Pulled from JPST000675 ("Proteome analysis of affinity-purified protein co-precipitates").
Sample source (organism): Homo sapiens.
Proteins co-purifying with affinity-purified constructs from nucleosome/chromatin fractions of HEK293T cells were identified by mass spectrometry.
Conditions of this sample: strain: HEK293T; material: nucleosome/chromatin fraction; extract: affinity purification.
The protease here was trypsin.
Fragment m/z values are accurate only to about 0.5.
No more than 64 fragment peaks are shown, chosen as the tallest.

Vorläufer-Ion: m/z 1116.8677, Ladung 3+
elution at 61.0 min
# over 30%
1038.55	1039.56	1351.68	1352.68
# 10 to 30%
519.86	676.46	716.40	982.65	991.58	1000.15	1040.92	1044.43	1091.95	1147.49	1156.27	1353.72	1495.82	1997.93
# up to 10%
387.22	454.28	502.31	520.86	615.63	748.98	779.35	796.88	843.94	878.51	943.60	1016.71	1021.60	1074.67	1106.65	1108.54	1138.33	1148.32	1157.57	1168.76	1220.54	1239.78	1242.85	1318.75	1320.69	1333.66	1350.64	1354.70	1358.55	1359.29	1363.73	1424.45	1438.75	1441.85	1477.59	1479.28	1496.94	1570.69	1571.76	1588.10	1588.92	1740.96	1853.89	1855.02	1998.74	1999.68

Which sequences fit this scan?
TYEQIKVDENENCSSLGSPSEPPQTLDLVR - 99%

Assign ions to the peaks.
387.22 y_3 | 502.31 y_4 | 519.86 y_9++ | 676.46 y_12++ | 716.40 y_6 | 943.60 y_18++ | 991.58 y_19-H2O++ | 1021.60 y_9-NH3 | 1038.55 y_9 | 1039.56 y_9 isotope | 1091.95 b_20++ | 1106.65 b_9 | 1147.49 b_21-NH3++ or b_21-H2O++ | 1156.27 b_21++ | 1220.54 b_10 | 1333.66 y_12-H2O | 1351.68 y_12 | 1352.68 y_12 isotope | 1358.55 b_25-H2O++ | 1438.75 y_13 | 1495.82 y_14 | 1496.94 y_14 isotope | 1853.89 b_16 | 1855.02 b_16 isotope | 1997.93 b_18 | 1998.74 b_18 isotope

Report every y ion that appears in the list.
y3, y4, y6, y9, y12, y13, y14 and y18.

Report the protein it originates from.
Regulation of nuclear pre-mRNA domain-containing protein 1A (RPRD1A, Q96P16), residues 139 to 168.